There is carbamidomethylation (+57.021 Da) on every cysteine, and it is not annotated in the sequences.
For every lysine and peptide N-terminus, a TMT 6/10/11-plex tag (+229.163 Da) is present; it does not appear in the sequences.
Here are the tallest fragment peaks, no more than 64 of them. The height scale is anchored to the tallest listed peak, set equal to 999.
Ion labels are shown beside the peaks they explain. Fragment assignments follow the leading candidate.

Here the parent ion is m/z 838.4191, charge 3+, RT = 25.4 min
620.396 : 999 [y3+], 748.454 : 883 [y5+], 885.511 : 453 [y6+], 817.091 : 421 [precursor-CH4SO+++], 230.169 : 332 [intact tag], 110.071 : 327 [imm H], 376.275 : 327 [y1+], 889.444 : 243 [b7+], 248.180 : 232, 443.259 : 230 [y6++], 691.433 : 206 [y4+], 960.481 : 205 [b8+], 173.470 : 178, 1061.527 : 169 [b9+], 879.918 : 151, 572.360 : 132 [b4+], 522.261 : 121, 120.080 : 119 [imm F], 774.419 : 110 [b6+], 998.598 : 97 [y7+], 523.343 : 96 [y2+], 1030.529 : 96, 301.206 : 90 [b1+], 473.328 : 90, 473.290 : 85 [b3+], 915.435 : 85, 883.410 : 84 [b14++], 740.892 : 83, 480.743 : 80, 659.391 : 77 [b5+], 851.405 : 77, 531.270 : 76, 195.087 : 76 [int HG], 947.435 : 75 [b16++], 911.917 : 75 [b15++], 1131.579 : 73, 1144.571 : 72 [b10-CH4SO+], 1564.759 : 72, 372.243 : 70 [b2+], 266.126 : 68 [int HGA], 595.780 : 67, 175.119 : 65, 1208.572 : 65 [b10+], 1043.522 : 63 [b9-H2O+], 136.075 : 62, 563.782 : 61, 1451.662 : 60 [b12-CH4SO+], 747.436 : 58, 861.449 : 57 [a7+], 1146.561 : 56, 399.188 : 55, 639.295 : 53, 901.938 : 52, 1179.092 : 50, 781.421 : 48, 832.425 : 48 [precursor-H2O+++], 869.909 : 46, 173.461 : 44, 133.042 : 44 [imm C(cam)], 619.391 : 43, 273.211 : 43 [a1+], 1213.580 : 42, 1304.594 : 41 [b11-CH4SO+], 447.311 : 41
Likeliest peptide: AATVSDDATM[Oxidation]CFLHGAPFK (confidence 99%)
Formula: C105[13C]8H175N25[15N]2O33S2
Calculated mass: 2512.2496 Da
Precursor error: -5.6 ppm
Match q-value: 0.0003
Protein match: Putative actin cortical patch component protein (CTHT_0046070, G0S9J1)
Organism: Chaetomium thermophilum
Precursor neutral mass: 2512.235 Da
Stretches of unproven order: C11-F12

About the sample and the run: Source organism: Thermochaetoides thermophila. The sample: strain: CGMCC 3.17990; material: mycelium; medium: CCM medium; time: 3 days growth; temperature: 30, 50 and 55 °C mixed in one TMT set; fraction: 6. Protease: trypsin. These are HCD spectra acquired on Q Exactive Plus.